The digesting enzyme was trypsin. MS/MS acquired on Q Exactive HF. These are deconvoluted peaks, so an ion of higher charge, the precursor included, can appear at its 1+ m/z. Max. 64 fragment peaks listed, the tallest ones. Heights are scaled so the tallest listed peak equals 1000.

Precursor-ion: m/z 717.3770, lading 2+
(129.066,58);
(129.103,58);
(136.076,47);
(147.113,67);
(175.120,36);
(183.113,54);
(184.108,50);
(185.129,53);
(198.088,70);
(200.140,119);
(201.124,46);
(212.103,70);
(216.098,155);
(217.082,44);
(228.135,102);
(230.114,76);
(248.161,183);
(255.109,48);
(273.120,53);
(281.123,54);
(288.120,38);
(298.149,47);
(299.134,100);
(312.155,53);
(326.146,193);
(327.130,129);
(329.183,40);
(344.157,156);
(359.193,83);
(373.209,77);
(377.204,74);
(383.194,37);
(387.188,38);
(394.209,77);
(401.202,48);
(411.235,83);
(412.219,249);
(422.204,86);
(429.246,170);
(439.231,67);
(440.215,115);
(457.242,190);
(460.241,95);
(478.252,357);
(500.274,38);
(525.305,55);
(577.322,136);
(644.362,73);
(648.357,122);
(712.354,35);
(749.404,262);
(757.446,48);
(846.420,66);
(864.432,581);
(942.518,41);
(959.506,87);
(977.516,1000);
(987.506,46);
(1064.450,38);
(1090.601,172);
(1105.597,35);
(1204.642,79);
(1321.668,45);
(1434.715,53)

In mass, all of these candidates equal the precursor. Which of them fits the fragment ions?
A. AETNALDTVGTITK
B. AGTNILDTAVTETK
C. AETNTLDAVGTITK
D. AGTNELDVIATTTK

Answer: B

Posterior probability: 0.99
Annotated peaks: 147.113 y1 +K, 248.161 y2 +T, 377.204 y3 +E, 478.252 y4 +T, 577.322 y5 +V, 648.357 y6 +A, 749.404 y7 +T, 864.432 y8 +D, 977.516 y9 +L, 1090.601 y10 +I, 1204.642 y11 +N, 129.066 b2 +AG, 230.114 b3 +T, 344.157 b4 +N, 457.242 b5 +I, 129.103 y1-H2O, 359.193 y3-H2O, 460.241 y4-H2O, 846.420 y8-H2O, 959.506 y9-H2O, 212.103 b3-H2O, 326.146 b4-H2O, 327.130 b4-NH3, 439.231 b5-H2O, 440.215 b5-NH3, 429.246 a5, 183.113 internal VT-H2O, 198.088 internal TN-H2O, 200.140 internal NI-CO, 201.124 internal VT, 216.098 internal TN, 217.082 internal DT, 228.135 internal NI, 255.109 internal GTN-H2O, 273.120 internal GTN, 288.120 internal DTA, 329.183 internal TNI, 373.209 internal TAVT, 387.188 internal DTAV, 401.202 internal LDTA